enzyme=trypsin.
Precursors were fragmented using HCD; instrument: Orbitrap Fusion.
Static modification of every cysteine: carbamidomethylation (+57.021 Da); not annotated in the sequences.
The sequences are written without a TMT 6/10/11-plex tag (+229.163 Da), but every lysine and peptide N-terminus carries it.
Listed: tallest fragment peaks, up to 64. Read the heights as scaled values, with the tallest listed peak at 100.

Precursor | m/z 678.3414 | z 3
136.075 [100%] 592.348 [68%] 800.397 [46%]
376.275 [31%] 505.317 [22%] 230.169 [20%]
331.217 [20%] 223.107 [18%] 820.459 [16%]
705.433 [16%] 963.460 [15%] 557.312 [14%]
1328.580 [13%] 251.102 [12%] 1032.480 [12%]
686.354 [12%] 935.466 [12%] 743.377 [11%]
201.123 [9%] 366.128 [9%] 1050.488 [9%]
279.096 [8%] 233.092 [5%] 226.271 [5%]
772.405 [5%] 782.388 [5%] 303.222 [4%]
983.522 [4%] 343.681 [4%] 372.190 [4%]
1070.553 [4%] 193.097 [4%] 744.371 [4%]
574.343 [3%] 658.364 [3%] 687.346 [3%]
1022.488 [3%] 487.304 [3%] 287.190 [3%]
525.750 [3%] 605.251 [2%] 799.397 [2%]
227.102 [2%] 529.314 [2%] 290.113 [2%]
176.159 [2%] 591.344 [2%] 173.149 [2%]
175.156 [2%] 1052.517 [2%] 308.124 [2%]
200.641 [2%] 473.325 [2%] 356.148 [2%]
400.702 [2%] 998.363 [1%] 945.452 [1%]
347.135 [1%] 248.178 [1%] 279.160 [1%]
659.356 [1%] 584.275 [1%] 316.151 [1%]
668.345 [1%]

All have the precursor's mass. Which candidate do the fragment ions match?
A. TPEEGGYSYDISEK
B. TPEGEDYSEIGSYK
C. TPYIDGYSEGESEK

Option A. Ion matches (b and y): 15 for A, 4 for B and 5 for C.

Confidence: near certain
Peak assignments: 136.075: Imm-Y | 201.123: int. IS | 223.107: int. YS-CO | 227.102: int. PE | 230.169: tag ion | 233.092: int. YS-H2O | 251.102: int. YS | 279.096: int. YD | 290.113: int. GYS-H2O | 303.222: a_1 | 308.124: int. GYS | 316.151: int. DIS | 331.217: b_1 | 366.128: int. SYD | 376.275: y_1 | 487.304: y_2-H2O | 505.317: y_2 | 529.314: a_3 | 557.312: b_3 | 574.343: y_3-H2O | 592.348: y_3 | 658.364: a_4 | 668.345: b_4-H2O | 686.354: b_4 | 705.433: y_4 | 743.377: b_5 | 772.405: a_6 | 782.388: b_6-H2O | 800.397: b_6 | 820.459: y_5 | 935.466: a_7 | 945.452: b_7-H2O | 963.460: b_7 | 983.522: y_6 | 1032.480: b_8-H2O | 1050.488: b_8 | 1070.553: y_7 | 1328.580: b_10